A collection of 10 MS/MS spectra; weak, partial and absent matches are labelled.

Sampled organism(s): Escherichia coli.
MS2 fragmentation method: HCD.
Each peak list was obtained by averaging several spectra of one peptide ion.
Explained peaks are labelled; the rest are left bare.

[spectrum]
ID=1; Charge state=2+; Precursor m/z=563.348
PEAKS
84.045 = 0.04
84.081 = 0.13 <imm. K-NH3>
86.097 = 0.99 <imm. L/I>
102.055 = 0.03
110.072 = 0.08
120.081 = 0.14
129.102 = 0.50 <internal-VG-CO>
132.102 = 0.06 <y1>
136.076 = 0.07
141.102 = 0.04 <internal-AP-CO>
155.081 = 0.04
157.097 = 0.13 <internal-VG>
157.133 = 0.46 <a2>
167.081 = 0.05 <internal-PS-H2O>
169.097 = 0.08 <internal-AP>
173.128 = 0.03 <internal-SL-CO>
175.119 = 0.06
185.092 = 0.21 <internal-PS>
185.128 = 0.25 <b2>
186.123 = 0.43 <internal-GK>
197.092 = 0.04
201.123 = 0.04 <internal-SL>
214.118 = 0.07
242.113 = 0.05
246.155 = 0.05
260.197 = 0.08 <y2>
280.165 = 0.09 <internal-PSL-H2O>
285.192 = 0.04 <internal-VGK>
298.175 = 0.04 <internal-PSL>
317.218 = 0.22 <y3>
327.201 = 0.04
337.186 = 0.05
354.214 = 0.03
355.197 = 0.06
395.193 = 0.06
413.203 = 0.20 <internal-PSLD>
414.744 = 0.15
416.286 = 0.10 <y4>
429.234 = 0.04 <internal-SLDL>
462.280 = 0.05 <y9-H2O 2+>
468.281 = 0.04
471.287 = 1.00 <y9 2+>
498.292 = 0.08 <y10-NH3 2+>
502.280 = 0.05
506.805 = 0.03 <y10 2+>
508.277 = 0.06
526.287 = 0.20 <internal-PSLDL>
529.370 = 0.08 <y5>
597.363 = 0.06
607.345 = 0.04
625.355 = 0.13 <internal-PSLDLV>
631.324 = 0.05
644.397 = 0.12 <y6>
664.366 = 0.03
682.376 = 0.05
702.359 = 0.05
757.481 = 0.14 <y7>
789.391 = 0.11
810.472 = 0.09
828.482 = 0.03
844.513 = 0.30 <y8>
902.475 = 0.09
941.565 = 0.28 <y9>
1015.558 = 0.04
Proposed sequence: LAPSLDLVGKI
Confidence: 99%
Share of listed intensity explained: 78% | Bonds covered: 10 of 10 | From protein: Alkyl hydroperoxide reductase C (ahpC, P0AE08) | Order not fixed by the main ion series: none

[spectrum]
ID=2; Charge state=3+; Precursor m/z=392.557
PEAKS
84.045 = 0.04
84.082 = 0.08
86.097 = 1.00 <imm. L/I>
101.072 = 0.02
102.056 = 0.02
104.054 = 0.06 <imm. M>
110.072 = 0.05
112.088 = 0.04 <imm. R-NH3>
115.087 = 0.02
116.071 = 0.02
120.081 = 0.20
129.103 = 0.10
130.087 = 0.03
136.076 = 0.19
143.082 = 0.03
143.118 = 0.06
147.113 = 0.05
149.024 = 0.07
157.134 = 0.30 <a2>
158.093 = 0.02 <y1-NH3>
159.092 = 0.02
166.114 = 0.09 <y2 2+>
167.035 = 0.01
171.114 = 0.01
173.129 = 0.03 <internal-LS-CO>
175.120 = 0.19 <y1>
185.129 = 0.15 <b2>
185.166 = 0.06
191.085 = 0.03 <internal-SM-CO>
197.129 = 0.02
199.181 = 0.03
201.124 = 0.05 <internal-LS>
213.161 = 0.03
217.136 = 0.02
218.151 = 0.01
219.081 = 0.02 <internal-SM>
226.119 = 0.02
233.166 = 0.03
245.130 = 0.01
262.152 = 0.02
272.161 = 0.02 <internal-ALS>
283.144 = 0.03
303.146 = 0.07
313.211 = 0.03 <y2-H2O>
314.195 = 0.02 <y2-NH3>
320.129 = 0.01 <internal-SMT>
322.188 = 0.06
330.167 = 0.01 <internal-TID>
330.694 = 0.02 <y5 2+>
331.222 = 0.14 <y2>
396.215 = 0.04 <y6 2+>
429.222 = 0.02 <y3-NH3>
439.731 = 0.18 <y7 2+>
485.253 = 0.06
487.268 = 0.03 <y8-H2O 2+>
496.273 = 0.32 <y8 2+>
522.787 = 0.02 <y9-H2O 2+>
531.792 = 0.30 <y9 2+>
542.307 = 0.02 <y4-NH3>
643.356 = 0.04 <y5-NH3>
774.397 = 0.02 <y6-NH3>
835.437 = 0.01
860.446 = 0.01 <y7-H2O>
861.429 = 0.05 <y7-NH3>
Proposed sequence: LALSMTIDRR
Confidence: 99%
Share of listed intensity explained: 69% | Bonds covered: 7 of 9 | From protein: Periplasmic murein peptide-binding protein MppA (mppA, P77348) | Order not fixed by the main ion series: T6-D8

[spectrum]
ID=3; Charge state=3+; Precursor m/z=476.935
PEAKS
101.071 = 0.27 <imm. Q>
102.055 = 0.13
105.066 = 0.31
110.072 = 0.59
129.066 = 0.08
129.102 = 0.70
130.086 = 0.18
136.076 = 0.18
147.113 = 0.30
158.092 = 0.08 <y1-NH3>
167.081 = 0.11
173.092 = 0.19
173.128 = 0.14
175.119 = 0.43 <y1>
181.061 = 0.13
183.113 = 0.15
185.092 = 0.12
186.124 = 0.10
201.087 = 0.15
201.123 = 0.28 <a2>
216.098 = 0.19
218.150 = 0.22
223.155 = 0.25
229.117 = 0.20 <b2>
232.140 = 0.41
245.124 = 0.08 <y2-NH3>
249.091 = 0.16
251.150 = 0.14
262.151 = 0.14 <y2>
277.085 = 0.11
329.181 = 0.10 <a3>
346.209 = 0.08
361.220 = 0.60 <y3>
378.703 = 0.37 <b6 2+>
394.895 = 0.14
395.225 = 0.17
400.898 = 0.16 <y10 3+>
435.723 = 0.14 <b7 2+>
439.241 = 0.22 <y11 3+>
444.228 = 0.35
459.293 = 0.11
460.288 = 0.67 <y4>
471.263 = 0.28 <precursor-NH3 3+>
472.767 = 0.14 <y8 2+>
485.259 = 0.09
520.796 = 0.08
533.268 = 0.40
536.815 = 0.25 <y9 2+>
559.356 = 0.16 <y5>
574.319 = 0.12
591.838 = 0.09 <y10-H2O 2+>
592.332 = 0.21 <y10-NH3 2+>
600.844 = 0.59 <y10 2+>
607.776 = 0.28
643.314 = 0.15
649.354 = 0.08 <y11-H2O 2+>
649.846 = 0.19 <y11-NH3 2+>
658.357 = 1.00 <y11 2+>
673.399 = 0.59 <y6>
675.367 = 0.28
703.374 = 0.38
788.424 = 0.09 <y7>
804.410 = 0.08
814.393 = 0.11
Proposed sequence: LDQKRN(deam)NVVVSR
Confidence: 90%
Other possibilities: LDQKRNN(deam)VVVSR [5%]
Share of listed intensity explained: 48% | Bonds covered: 11 of 11 | From protein: Small ribosomal subunit protein bS1 (rpsA, P0AG67) | Order not fixed by the main ion series: none

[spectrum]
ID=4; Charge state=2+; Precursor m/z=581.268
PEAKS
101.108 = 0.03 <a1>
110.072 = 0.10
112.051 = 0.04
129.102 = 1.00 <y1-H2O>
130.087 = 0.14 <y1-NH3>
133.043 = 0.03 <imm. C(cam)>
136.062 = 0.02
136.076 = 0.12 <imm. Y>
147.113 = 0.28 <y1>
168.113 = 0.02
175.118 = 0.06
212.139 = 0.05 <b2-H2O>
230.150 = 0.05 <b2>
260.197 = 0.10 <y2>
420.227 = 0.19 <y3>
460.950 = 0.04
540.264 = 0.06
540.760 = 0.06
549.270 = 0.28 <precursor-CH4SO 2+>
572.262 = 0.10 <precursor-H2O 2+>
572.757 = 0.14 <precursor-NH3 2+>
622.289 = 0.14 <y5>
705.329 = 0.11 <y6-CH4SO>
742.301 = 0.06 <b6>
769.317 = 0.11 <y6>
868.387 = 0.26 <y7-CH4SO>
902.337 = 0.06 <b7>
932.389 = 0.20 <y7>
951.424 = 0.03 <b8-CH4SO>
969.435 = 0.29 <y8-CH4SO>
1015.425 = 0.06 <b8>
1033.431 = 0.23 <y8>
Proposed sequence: KTYM(ox)SDC(cam)LK
Confidence: 99%
Share of listed intensity explained: 91% | Bonds covered: 7 of 8 | From protein: Phosphate starvation-inducible protein PsiF (psiF, P0AFM4) | Order not fixed by the main ion series: S5-D6

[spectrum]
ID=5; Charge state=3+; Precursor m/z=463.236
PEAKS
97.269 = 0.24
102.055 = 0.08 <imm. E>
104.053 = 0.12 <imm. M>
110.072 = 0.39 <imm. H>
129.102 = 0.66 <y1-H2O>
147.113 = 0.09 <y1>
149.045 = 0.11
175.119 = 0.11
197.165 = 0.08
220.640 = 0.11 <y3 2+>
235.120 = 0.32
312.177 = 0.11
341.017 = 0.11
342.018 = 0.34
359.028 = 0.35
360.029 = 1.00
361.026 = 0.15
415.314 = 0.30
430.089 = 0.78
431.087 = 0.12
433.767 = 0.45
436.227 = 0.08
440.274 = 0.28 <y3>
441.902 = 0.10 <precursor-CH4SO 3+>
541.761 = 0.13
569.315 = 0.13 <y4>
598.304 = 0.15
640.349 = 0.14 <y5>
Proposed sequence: KLNM(ox)MNAEHRK
Confidence: 45%
Other possibilities: KLNMM(ox)NAEHRK [40%]
From protein: Probable Fe(2+)-trafficking protein (yggX, P0A8P3)

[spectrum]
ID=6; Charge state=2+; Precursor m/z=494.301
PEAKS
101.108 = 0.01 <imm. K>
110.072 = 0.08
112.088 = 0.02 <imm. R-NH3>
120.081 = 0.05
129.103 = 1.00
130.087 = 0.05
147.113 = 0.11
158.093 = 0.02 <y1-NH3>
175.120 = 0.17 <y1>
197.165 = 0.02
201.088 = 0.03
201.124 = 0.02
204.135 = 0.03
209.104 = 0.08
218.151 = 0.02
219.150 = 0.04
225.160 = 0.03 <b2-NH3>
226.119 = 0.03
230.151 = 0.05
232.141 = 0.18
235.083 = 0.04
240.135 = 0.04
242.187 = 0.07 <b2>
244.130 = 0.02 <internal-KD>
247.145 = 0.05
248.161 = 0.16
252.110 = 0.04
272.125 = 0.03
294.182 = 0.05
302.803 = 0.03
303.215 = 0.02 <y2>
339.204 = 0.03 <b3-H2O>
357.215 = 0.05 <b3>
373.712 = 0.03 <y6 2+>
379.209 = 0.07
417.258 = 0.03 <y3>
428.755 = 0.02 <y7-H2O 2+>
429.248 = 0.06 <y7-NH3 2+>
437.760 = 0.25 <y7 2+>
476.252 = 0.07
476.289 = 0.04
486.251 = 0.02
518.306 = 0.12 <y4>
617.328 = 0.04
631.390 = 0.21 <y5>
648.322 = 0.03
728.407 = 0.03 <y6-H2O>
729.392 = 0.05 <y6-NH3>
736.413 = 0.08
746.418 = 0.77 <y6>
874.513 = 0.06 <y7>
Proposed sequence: LKDLTNKR
Confidence: 99%
Share of listed intensity explained: 44% | Bonds covered: 7 of 7 | From protein: Glucose-1-phosphate adenylyltransferase (glgC, P0A6V1) | Order not fixed by the main ion series: none

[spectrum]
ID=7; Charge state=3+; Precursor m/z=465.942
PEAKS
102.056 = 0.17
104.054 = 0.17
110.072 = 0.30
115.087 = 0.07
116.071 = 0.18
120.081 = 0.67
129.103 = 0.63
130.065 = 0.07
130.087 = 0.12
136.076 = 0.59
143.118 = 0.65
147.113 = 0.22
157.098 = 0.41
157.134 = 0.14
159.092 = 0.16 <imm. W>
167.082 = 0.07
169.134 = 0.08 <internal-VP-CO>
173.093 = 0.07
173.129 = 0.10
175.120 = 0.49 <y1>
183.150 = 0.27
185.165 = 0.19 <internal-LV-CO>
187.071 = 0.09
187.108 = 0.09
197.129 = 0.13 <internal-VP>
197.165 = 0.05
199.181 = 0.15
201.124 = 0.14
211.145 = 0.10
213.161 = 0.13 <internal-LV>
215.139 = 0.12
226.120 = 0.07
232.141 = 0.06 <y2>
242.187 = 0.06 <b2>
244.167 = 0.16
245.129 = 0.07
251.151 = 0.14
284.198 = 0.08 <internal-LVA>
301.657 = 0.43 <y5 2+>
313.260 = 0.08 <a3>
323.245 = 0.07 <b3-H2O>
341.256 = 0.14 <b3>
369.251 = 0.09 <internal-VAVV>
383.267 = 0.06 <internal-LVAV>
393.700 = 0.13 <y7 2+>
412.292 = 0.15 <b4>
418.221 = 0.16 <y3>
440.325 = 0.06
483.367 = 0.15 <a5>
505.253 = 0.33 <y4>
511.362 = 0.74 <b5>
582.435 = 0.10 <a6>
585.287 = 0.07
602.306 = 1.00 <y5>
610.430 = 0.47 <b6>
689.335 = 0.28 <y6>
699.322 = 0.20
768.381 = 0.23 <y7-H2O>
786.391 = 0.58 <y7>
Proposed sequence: KLVAVVPSPSWGR
Confidence: 99%
Share of listed intensity explained: 51% | Bonds covered: 11 of 12 | From protein: Oligopeptidase A (prlC, P27298) | Order not fixed by the main ion series: K1-L2

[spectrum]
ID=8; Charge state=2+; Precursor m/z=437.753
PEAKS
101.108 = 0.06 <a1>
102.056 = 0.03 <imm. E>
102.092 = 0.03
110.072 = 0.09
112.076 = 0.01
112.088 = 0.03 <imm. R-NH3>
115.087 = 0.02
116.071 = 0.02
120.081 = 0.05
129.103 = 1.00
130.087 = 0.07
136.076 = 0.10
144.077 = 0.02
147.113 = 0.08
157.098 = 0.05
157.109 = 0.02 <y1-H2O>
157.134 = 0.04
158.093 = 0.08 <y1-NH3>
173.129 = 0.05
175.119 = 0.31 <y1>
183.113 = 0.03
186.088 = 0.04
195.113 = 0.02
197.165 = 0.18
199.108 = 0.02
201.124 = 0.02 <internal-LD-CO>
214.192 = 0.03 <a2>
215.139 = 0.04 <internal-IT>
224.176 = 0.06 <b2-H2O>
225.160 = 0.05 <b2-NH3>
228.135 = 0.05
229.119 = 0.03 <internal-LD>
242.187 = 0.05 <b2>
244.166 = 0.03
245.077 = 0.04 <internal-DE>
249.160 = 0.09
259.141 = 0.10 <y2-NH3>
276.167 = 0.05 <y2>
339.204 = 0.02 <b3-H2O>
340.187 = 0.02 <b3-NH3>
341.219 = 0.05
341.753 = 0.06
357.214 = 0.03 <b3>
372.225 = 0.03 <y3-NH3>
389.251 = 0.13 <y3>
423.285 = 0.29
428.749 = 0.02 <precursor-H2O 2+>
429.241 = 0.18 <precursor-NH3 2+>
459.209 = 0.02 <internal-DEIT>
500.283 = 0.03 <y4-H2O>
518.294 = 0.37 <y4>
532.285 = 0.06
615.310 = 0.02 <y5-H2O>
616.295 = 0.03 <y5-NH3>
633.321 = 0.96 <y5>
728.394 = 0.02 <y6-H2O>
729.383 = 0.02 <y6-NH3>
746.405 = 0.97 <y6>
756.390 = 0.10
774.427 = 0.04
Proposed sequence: KLDEITR
Confidence: 99%
Share of listed intensity explained: 59% | Bonds covered: 6 of 6 | Order not fixed by the main ion series: none

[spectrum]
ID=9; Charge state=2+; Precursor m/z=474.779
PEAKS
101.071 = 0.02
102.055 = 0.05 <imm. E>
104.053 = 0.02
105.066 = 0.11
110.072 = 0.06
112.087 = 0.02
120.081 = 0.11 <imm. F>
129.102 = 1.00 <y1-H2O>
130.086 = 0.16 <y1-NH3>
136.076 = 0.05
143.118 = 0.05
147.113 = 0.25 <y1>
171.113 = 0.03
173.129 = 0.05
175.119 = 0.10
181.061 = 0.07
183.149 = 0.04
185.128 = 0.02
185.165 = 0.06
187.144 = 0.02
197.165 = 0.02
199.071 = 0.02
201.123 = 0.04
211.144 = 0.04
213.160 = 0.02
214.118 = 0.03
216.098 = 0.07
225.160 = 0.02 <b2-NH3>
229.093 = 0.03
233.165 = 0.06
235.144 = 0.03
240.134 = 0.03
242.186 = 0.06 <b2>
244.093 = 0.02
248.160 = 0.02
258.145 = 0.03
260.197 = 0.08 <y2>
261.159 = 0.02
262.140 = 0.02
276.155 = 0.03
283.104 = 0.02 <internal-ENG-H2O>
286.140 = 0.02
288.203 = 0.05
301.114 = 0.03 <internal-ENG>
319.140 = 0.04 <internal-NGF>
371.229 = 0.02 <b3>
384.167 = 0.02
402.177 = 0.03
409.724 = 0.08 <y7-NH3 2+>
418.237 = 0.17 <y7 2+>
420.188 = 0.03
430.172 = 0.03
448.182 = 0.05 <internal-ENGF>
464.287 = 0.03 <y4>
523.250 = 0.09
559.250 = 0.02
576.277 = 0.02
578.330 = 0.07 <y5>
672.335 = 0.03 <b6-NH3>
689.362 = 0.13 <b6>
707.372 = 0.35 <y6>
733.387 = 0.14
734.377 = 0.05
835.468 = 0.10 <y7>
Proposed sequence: LKENGFIK
Confidence: 99%
Share of listed intensity explained: 62% | Bonds covered: 6 of 7 | From protein: Methionine--tRNA ligase (metG, P00959) | Order not fixed by the main ion series: G5-F6

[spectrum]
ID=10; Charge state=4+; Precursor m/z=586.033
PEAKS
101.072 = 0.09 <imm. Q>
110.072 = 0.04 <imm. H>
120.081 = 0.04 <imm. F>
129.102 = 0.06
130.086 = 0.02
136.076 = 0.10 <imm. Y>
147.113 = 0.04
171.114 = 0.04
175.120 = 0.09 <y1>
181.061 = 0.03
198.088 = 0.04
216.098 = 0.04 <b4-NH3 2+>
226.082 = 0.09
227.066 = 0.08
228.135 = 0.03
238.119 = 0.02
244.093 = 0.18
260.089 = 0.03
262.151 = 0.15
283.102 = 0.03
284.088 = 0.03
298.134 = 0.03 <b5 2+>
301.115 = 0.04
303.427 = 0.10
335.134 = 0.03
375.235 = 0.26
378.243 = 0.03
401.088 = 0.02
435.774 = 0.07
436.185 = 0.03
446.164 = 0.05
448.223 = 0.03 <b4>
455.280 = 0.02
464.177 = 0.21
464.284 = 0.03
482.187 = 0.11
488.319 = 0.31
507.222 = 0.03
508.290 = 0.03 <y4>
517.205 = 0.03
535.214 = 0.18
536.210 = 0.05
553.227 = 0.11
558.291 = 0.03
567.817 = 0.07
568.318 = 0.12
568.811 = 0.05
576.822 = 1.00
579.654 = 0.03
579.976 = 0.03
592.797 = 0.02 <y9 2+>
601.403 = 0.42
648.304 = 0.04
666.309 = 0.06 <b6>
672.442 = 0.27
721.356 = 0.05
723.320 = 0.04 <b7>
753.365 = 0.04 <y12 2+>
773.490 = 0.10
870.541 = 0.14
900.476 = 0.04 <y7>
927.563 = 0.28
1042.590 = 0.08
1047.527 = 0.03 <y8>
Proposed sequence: KSTMM(ox)AGLSYAHFTQYGYLR
Confidence: 70%
Other possibilities: KSTM(ox)MAGLSYAHFTQYGYLR [15%]
From protein: MltA-interacting protein (mipA, P0A908)